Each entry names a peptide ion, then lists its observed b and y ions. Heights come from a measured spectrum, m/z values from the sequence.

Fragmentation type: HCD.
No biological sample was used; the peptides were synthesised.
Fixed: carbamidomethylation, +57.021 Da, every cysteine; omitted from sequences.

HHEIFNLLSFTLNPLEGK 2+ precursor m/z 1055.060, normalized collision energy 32
147.113(5) [y1]
204.134(22) [y2]
275.125(73) [b2]
333.177(23) [y3]
404.168(23) [b3]
517.252(23) [b4]
543.314(100) [y5]
546.285(7) [b9++]
657.357(29) [y6]
664.320(11) [b5]
670.343(17) [b11++]
726.885(3) [b12++]
770.441(12) [y7]
778.363(22) [b6]
783.907(10) [b13++]
832.433(6) [b14++]
871.488(14) [y8]
891.447(30) [b7]
986.531(31) [y17++]
1004.531(41) [b8]
1018.557(11) [y9]
1091.563(11) [b9]
1105.589(28) [y10]
1218.673(21) [y11]
1238.632(11) [b10]
1331.757(9) [y12]
1339.679(10) [b11]
1445.800(10) [y13]
1452.763(10) [b12]
1566.806(36) [b13]
1592.868(17) [y14]
1663.859(3) [b14]
1705.952(9) [y15]
1776.943(4) [b15]
1834.995(17) [y16]

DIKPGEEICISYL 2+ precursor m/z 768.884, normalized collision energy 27
132.102(48) [y1]
229.118(36) [b2]
295.165(100) [y2]
357.213(21) [b3]
382.197(24) [y3]
654.829(12) [y11++]
882.457(31) [b8]
1042.487(27) [b9]
1155.571(21) [b10]
1180.555(30) [y10]
1242.604(43) [b11]
1308.650(15) [y11]

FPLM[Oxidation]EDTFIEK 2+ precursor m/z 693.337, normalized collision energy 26
147.113(11) [y1]
245.128(16) [b2]
276.155(16) [y2]
358.213(6) [b3]
389.239(5) [y3]
505.248(5) [b4]
514.734(1) [y8++]
536.308(2) [y4]
571.276(15) [y9++]
619.802(100) [y10++]
634.291(3) [b5]
637.356(11) [y5]
749.317(8) [b6]
752.383(5) [y6]
850.365(4) [b7]
881.425(14) [y7]
997.434(10) [b8]
1028.460(15) [y8]
1110.518(9) [b9]
1141.545(17) [y9]
1238.597(2) [y10]
1239.560(8) [b10]

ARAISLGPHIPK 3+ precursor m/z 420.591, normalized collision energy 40
147.113(44) [y1]
228.146(17) [b2]
244.166(56) [y2]
247.658(5) [y4++]
250.153(11) [b5++]
296.184(7) [y5++]
299.183(22) [b3]
324.695(5) [y6++]
335.206(4) [b7++]
357.250(10) [y3]
383.732(3) [b8++]
412.267(32) [b4]
452.262(28) [b9++]
481.295(43) [y9++]
494.309(4) [y4]
499.299(80) [b5]
591.361(3) [y5]
612.383(9) [b6]
648.383(5) [y6]
669.404(100) [b7]
766.457(8) [b8]
903.516(5) [b9]

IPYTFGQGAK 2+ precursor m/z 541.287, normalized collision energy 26
147.113(1) [y1]
211.144(7) [b2]
218.150(1) [y2]
275.171(1) [y3]
374.207(2) [b3]
403.230(1) [y4]
436.219(2) [y8++]
460.251(3) [y5]
475.255(1) [b4]
484.745(100) [y9++]
607.320(6) [y6]
622.324(1) [b5]
708.367(13) [y7]
807.404(1) [b7]
864.425(1) [b8]
871.431(19) [y8]
935.462(1) [b9]
968.484(13) [y9]

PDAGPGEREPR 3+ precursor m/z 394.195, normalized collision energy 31
175.119(12) [y1]
213.087(13) [b2]
272.172(55) [y2]
279.161(6) [y4++]
284.124(2) [b3]
341.146(3) [b4]
401.214(2) [y3]
420.720(5) [y7++]
449.230(12) [y8++]
455.207(2) [b9++]
484.749(70) [y9++]
542.263(100) [y10++]

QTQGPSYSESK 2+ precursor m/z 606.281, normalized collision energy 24
147.113(19) [y1]
230.114(26) [b2]
234.145(28) [y2]
399.187(11) [y7++]
450.219(53) [y4]
491.727(26) [y9++]
542.251(11) [y10++]
613.283(24) [y5]
700.315(17) [y6]
797.368(59) [y7]
854.389(100) [y8]
982.448(30) [y9]
1083.495(12) [y10]

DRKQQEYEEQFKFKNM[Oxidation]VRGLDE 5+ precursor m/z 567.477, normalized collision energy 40
148.060(100) [y1]
263.087(20) [y2]
264.648(14) [b4++]
272.135(30) [b2]
328.677(9) [b5++]
393.199(13) [b6++]
400.230(27) [b3]
474.730(7) [b7++]
475.224(9) [y8++]
528.289(26) [b4]
539.252(24) [b8++]
539.271(24) [y9++]
589.294(12) [y5]
603.773(14) [b9++]
612.806(9) [y10++]
656.347(20) [b5]
676.853(11) [y11++]
688.362(16) [y6]
785.390(22) [b6]
948.453(9) [b7]
1077.536(17) [y9]

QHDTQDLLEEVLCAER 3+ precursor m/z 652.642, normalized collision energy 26
175.119(12) [y1]
268.118(2) [y4++]
304.162(11) [y2]
324.660(9) [y5++]
363.146(7) [b6++]
375.199(18) [y3]
419.688(22) [b7++]
476.230(21) [b8++]
503.237(3) [y8++]
535.229(77) [y4]
540.751(18) [b9++]
605.273(46) [b10++]
648.313(100) [y5]
654.807(9) [b11++]
725.285(23) [b6]
747.382(42) [y6]
838.369(60) [b7]
876.424(47) [y7]
951.453(33) [b8]
1005.467(56) [y8]
1080.496(12) [b9]
1118.551(10) [y9]
1209.538(14) [b10]
1308.607(2) [b11]